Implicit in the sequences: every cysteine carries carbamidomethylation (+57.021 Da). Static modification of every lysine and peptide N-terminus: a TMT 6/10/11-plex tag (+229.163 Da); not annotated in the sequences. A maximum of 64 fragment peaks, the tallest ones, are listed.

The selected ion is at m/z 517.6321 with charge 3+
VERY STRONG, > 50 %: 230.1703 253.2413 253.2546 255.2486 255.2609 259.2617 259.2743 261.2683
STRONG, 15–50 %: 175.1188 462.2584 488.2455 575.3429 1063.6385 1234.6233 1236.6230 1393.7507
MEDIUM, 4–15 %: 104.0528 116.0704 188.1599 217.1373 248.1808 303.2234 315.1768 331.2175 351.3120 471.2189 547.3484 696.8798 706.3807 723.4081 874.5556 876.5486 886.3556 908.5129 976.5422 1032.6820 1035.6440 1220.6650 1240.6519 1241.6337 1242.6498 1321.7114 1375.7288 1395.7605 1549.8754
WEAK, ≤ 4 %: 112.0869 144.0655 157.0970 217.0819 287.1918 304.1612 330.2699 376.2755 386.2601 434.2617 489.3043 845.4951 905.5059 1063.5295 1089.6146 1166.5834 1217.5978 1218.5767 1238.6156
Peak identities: 230.1703 (tag ion); 175.1188 (y1); 462.2584 (y3); 575.3429 (y4); 331.2175 (y2); 976.5422 (b6); 104.0528 (imm(M)); 315.1768 (y5-NH3++); 1220.6650 (b8); 908.5129 (y7); 905.5059 (b5); 112.0869 (imm(R-NH3))
Likeliest peptide: VWQYVALMRR
How sure: 0.90
Modified residues: only the fixed ones; Precursor mass error: -0.6 ppm; Intensity explained: 20%; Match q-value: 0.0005; Protein's organism: Mytilus galloprovincialis; Order not shown by the fragments: V1-Q3, Y4-V5

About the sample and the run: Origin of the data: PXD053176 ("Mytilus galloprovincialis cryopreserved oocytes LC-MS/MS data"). The sample material stems from Mytilus galloprovincialis. Sample conditions: material: oocytes; multiplexed conditions: seawater control, DMSO 1.5 M, ethylene glycol 1.5 M, each cryoprotectant with flash freezing or monitored slow freezing; fraction: 7. Enzyme: trypsin. Data were collected on LTQ Orbitrap Elite.